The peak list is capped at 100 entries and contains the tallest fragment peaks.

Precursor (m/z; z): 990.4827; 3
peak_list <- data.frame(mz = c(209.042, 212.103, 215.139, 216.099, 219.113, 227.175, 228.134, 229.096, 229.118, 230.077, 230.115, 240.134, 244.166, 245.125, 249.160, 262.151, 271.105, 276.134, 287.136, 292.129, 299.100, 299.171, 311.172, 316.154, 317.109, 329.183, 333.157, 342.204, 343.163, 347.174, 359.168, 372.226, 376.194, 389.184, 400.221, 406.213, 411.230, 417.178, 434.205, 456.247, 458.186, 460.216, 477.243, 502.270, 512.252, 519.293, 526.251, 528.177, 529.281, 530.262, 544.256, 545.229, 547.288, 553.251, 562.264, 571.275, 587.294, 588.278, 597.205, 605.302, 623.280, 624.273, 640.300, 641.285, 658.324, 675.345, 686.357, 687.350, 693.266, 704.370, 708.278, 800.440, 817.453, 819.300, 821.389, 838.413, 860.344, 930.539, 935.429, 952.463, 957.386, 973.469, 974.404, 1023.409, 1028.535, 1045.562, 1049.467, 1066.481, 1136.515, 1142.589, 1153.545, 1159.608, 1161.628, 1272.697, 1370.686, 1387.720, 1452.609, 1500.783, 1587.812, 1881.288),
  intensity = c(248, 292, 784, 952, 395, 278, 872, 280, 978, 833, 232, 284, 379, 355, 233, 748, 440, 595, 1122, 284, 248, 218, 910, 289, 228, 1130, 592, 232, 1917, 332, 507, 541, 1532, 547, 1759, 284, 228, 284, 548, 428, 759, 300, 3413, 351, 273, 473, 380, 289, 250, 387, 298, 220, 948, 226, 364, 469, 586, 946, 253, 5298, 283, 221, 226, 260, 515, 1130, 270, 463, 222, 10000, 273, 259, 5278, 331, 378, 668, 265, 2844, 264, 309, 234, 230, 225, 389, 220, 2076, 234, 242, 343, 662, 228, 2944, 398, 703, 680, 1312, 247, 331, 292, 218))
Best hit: ITNAFQYNNSNDSLDLNDLIVQTNSR
Match probability: 99%
Calculated mass: 2968.4163 Da
Error: +3.4 ppm
Backbone bonds with an ion: 18 of 25
Protein's organism: Nitrospira moscoviensis
Observed mass: 2968.426 Da
Fragment ions:
y6	704.370
y5	605.302
y7	817.453
y4	477.243
y10	1159.608
y8	930.539
y9	1045.562
int. DLN	343.163
b4	400.221
y3	376.194
y12	1387.720
b6	675.345
b3	329.183
int. TNA	287.136
int. LD	229.118
int. TN	216.099
b5	547.288
y5-17	588.278
b3-18	311.172
int. LN	228.134
int. ND	230.077
b2	215.139
int. DLND	458.186
y2	262.151
y11	1272.697
y12-17	1370.686
b7	838.413
y10-17	1142.589
int. FQ	276.134
int. NAF	333.157
y5-18	587.294
int. TNAF	434.205
a4	372.226
b6-17	658.324
y3-17	359.168
a5	519.293
y6-17	687.350
int. LDLN	456.247
int. AF	219.113
b5-17	530.262
b7-17	821.389
y2-17	245.125
b10-17	1136.515
int. AFQ	347.174
b8	952.463
y4-17	460.216
int. QT-18	212.103
int. QY	292.129
int. LI	227.175
y6-18	686.357
b8-17	935.429
b5-18	529.281
int. SND-18	299.100
b13-17	1452.609
b9-17	1049.467
int. LDL	342.204
int. QT	230.115
int. SND	317.109
y9-17	1028.535

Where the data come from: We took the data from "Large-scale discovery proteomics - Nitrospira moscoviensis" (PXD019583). Species of origin: Nitrospira moscoviensis. The sample: strain: M-1; genome: NZ_CP011801.1; material: cells; medium: NOB mineral salts medium with nitrite; setting: membrane bioreactor, steady state; extract: membrane protein fraction (DDM solubilised). The protease here was trypsin. Spectra were acquired on Q Exactive.